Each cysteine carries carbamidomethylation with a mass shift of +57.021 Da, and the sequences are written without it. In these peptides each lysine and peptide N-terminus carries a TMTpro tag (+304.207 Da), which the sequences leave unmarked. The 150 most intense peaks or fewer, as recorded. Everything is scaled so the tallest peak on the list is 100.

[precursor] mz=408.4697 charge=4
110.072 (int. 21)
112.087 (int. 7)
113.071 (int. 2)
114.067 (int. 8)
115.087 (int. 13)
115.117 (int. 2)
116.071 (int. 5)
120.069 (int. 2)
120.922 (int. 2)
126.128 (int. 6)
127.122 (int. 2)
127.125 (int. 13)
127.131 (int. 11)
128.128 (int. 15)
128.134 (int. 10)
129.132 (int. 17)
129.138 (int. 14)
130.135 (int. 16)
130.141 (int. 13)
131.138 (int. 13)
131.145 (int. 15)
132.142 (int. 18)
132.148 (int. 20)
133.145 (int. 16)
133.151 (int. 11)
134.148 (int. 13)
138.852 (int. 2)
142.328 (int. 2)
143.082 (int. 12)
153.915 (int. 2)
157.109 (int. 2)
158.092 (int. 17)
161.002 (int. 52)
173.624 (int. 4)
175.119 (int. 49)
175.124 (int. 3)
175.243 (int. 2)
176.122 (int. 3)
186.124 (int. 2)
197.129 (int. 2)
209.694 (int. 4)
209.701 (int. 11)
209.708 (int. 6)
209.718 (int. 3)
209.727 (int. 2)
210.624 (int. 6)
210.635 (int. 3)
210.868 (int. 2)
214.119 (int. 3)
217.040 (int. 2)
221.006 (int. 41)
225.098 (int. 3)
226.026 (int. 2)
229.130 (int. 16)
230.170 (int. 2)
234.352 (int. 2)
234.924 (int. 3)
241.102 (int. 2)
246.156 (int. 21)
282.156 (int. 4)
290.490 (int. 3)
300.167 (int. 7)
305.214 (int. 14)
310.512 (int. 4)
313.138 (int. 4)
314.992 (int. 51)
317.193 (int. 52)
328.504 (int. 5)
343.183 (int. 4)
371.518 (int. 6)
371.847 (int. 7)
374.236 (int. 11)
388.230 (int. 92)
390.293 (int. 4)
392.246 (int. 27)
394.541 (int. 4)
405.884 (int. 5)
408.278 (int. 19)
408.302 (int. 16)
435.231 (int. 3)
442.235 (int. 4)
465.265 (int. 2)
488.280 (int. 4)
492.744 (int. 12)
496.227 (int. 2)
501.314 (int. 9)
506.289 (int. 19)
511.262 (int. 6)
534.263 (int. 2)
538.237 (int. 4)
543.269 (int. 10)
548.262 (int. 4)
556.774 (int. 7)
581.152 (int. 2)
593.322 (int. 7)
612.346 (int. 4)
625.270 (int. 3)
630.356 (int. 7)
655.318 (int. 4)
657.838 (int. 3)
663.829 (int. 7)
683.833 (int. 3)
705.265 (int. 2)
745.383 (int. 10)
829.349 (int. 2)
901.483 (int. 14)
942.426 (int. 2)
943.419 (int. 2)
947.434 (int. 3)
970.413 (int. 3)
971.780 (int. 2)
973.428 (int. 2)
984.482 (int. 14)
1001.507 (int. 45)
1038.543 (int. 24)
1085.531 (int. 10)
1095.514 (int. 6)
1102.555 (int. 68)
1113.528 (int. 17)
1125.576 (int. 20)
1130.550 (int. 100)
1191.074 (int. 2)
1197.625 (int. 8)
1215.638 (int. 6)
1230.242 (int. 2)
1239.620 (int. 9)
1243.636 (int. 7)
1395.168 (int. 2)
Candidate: SNSHRDEIAAAR (99%)
Modifications: only the fixed ones
Molecular formula: C60[13C]7H112N22[15N]2O23
Monoisotopic mass: 1629.8508 Da
Precursor error: -0.7 ppm
Bond coverage: 11 of 11
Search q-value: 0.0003
Protein match: Catenin alpha-3-like (LOC103049537, A0A9F2WLE7)
Location: 35-46
Protein's organism: Python bivittatus
Residues whose order the peaks leave open: none
Interpreted peaks: [(110.072, "immonium H"), (112.087, "immonium R-NH3"), (115.087, "internal AA-CO"), (126.128, "tag reporter"), (127.122, "tag reporter"), (127.125, "tag reporter"), (127.131, "tag reporter"), (128.128, "tag reporter"), (128.134, "tag reporter"), (129.132, "tag reporter"), (129.138, "tag reporter"), (130.135, "tag reporter"), (130.141, "tag reporter"), (131.138, "tag reporter"), (131.145, "tag reporter"), (132.142, "tag reporter"), (132.148, "tag reporter"), (133.145, "tag reporter"), (133.151, "tag reporter"), (134.148, "tag reporter"), (143.082, "internal AA"), (157.109, "y1-H2O"), (158.092, "y1-NH3"), (175.119, "y1"), (176.122, "y1 M+1"), (214.119, "internal AAA"), (225.098, "internal SH"), (229.130, "y2-NH3"), (246.156, "y2"), (300.167, "y3-NH3"), (305.214, "whole tag"), (317.193, "y3"), (388.230, "y4"), (392.246, "b1"), (435.231, "b5-NH3^2+"), (488.280, "b2-H2O"), (492.744, "b6-NH3^2+"), (496.227, "internal SHRD"), (501.314, "y5"), (506.289, "b2"), (511.262, "y9-NH3^2+"), (538.237, "internal HRDE"), (556.774, "b7-H2O^2+"), (593.322, "b3"), (612.346, "y6-H2O"), (630.356, "y6"), (657.838, "b9^2+"), (745.383, "y7"), (901.483, "y8"), (984.482, "b6-NH3"), (1001.507, "b6"), (1038.543, "y9"), (1102.555, "a7"), (1113.528, "b7-NH3"), (1125.576, "y10"), (1130.550, "b7"), (1215.638, "a8"), (1239.620, "y11"), (1243.636, "b8")]

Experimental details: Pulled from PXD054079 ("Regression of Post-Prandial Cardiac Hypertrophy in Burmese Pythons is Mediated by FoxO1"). Sample origin: Python bivittatus. Recorded for this sample: material: heart ventricle tissue; mixed: pooled feeding timepoints (TMT multiplex). The digesting enzyme was trypsin. Instrument: Q Exactive HF-X. Fragments with a clear isotope pattern were recalculated as singly charged ions.